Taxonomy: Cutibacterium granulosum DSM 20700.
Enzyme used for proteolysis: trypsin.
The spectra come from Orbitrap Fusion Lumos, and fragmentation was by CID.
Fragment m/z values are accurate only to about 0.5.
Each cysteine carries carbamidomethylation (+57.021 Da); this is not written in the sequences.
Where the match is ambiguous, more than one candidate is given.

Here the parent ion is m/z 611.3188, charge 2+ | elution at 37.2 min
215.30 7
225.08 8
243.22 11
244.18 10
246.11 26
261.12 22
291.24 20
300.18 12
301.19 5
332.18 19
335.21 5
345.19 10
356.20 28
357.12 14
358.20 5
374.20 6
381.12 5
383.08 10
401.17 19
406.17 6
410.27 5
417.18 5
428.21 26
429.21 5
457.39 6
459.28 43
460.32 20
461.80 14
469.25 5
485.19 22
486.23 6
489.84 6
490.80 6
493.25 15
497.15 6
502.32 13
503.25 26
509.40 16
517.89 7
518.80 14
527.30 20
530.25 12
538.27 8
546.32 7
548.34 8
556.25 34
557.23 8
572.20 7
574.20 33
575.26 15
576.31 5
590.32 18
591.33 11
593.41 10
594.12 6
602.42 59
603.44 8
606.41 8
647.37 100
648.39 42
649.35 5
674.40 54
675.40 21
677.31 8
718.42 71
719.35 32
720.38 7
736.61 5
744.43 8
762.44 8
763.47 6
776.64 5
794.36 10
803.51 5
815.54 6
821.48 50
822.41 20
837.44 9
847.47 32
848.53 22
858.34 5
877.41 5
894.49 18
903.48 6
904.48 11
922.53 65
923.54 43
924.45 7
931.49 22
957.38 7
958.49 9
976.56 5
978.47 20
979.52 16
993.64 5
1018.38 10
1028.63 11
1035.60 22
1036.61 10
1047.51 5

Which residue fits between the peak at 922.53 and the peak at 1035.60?
The interval measures 113.07 and matches leucine or isoleucine (L/I), residue mass 113.08.

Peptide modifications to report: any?
Nope.

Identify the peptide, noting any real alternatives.
GEITFFVHSGK
Confidence: high, 99%
Not ruled out: nothing close

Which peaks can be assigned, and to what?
{"y8": 922.53, "p-H2O²⁺": 602.42, "y6": 674.40, "y7": 821.48, "y8 isotope": 923.54, "y4": 428.21, "y9": 1035.60, "b8": 931.49, "y6 isotope": 675.40, "y7 isotope": 822.41, "y5": 527.30, "y3": 291.24, "b4": 401.17, "y8²⁺": 461.80, "b3": 300.18, "b5-H2O": 530.25, "y8-H2O": 904.48, "y9 isotope": 1036.61, "b7": 794.36, "b6-H2O": 677.31, "b5": 548.34, "a8": 903.48, "y4-H2O": 410.27, "y7-H2O": 803.51, "y4 isotope": 429.21, "a10": 1047.51}

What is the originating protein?
NADH-quinone oxidoreductase subunit C (nuoC, A0A9X5LVH8), residues 90 to 100.